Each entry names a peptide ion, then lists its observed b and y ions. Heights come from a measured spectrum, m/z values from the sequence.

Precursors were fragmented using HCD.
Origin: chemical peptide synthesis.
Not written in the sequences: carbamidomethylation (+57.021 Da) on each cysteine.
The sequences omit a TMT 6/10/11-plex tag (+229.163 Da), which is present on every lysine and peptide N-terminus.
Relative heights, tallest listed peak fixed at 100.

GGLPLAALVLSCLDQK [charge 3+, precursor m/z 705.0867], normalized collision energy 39
    (344.213 3) [b2]
    (376.276 35) [y1]
    (457.297 39) [b3]
    (504.334 46) [y2]
    (554.350 2) [b4]
    (619.361 36) [y3]
    (667.434 49) [b5]
    (732.445 20) [y4]
    (738.471 45) [b6]
    (809.508 100) [b7]
    (892.476 16) [y5]
    (922.592 27) [b8]
    (979.508 27) [y6]
    (1021.661 8) [b9]
    (1092.592 15) [y7]
    (1134.745 1) [b10]
    (1191.661 3) [y8]

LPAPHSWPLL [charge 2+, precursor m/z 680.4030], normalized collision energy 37
    (245.186 19) [y2]
    (342.239 54) [y3]
    (343.254 52) [b1]
    (373.232 86) [b5^2]
    (416.748 99) [b6^2]
    (440.307 6) [b2]
    (509.787 9) [b7^2]
    (511.344 100) [b3]
    (528.318 6) [y4]
    (558.314 2) [b8^2]
    (608.397 13) [b4]
    (614.856 2) [b9^2]
    (615.350 1) [y5]
    (745.456 17) [b5]
    (832.488 17) [b6]
    (849.462 1) [y7]
    (1018.567 5) [b7]

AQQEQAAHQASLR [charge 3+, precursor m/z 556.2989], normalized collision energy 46
    (175.119 55) [y1]
    (288.203 7) [y2]
    (301.207 64) [b1]
    (356.198 10) [y6^2]
    (375.235 13) [y3]
    (429.266 100) [b2]
    (547.283 2) [b8^2]
    (555.786 2) [y10^2]
    (557.324 94) [b3]
    (574.331 57) [y5]
    (611.312 2) [b9^2]
    (686.367 66) [b4]
    (711.390 30) [y6]
    (782.427 21) [y7]
    (814.426 41) [b5]
    (853.464 18) [y8]
    (885.463 25) [b6]
    (956.500 11) [b7]
    (981.522 6) [y9]
    (1093.559 2) [b8]
    (1110.565 3) [y10]

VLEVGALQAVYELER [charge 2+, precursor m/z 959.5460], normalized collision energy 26
    (175.119 47) [y1]
    (304.162 4) [y2]
    (329.239 92) [b1]
    (417.246 27) [y3]
    (442.323 52) [b2]
    (546.288 6) [y4]
    (571.365 92) [b3]
    (670.434 84) [b4]
    (709.352 23) [y5]
    (727.455 20) [b5]
    (798.492 31) [b6]
    (808.420 13) [y6]
    (879.457 23) [y7]
    (911.576 33) [b7]
    (1007.516 33) [y8]
    (1039.635 25) [b8]
    (1110.672 20) [b9]
    (1120.600 18) [y9]
    (1191.637 17) [y10]
    (1209.740 28) [b10]
    (1248.658 100) [y11]
    (1347.727 62) [y12]
    (1372.804 10) [b11]
    (1476.769 42) [y13]
    (1501.846 13) [b12]
    (1589.853 70) [y14]
    (1743.973 18) [b14]

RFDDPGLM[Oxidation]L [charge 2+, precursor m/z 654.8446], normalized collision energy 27
    (279.137 13) [y2]
    (382.200 18) [b4^2]
    (392.221 2) [y3]
    (459.238 2) [b6^2]
    (515.780 8) [b7^2]
    (546.296 85) [y5]
    (589.297 25) [b8^2]
    (648.367 16) [b3]
    (661.323 8) [y6]
    (763.394 100) [b4]
    (917.468 3) [b6]
    (1030.552 7) [b7]

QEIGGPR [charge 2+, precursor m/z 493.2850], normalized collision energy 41
    (175.119 75) [y1]
    (272.172 8) [y2]
    (329.193 7) [y3]
    (358.229 43) [b1]
    (386.215 15) [y4]
    (487.271 100) [b2]
    (499.299 48) [y5]
    (600.355 14) [b3]
    (628.341 15) [y6]
    (657.377 54) [b4]
    (714.398 60) [b5]

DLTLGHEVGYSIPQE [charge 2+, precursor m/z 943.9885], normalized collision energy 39
    (148.060 3) [y1]
    (276.119 13) [y2]
    (345.197 47) [b1]
    (373.172 42) [y3]
    (458.281 17) [b2]
    (486.256 1) [y4]
    (498.272 100) [b7^2]
    (547.806 18) [b8^2]
    (559.329 31) [b3]
    (576.317 26) [b9^2]
    (657.848 2) [b10^2]
    (672.413 27) [b4]
    (701.364 2) [b11^2]
    (729.434 85) [b5]
    (866.493 16) [b6]
    (995.536 19) [b7]
    (1094.604 5) [b8]
    (1151.626 5) [b9]
    (1314.689 3) [b10]